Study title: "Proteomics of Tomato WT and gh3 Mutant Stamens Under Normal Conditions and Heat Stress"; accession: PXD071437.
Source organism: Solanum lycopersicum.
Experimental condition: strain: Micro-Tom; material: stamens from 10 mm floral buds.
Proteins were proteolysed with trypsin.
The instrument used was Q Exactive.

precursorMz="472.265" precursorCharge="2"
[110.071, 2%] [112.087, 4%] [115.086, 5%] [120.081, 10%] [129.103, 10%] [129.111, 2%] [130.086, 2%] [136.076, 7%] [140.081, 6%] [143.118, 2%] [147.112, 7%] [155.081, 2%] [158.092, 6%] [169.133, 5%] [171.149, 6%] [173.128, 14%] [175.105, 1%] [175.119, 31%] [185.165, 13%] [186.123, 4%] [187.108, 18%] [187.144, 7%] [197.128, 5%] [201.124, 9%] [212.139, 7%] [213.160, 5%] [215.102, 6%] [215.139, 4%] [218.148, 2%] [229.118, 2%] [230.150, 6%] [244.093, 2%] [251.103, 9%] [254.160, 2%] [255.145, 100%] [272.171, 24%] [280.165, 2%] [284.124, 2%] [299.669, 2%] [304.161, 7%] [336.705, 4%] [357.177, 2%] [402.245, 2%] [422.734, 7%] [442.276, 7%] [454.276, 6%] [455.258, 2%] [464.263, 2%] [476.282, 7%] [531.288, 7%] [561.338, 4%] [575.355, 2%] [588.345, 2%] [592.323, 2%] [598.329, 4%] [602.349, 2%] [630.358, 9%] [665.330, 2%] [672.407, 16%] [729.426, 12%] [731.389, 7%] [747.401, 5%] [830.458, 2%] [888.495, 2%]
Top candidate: DVVVENLR
Assignment confidence: very strong
Lower-ranked matches: none found
PTMs: none
Explained intensity: 20%
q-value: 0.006
Protein match: EGF-like domain-containing protein (A0A3Q7ERU3)
Residues: 280-287
Neutral mass: 942.515 Da
Order not fixed by the main ion series: D1-V2, N6-L7
Peak labels:
[110.071, 2%][none] [112.087, 4%][immonium R-NH3] [115.086, 5%][none] [120.081, 10%][none] [129.103, 10%][none] [129.111, 2%][none] [130.086, 2%][none] [136.076, 7%][none] [140.081, 6%][none] [143.118, 2%][none] [147.112, 7%][none] [155.081, 2%][none] [158.092, 6%][y1-NH3] [169.133, 5%][none] [171.149, 6%][none] [173.128, 14%][none] [175.105, 1%][none] [175.119, 31%][y1] [185.165, 13%][none] [186.123, 4%][none] [187.108, 18%][a2] [187.144, 7%][none] [197.128, 5%][none] [201.124, 9%][none] [212.139, 7%][none] [213.160, 5%][none] [215.102, 6%][b2] [215.139, 4%][none] [218.148, 2%][none] [229.118, 2%][none] [230.150, 6%][none] [244.093, 2%][none] [251.103, 9%][none] [254.160, 2%][none] [255.145, 100%][none] [272.171, 24%][none] [280.165, 2%][none] [284.124, 2%][none] [299.669, 2%][none] [304.161, 7%][none] [336.705, 4%][none] [357.177, 2%][none] [402.245, 2%][y3] [422.734, 7%][none] [442.276, 7%][none] [454.276, 6%][none] [455.258, 2%][none] [464.263, 2%][none] [476.282, 7%][none] [531.288, 7%][y4] [561.338, 4%][none] [575.355, 2%][none] [588.345, 2%][none] [592.323, 2%][none] [598.329, 4%][none] [602.349, 2%][none] [630.358, 9%][y5] [665.330, 2%][none] [672.407, 16%][none] [729.426, 12%][y6] [731.389, 7%][none] [747.401, 5%][none] [830.458, 2%][none] [888.495, 2%][none]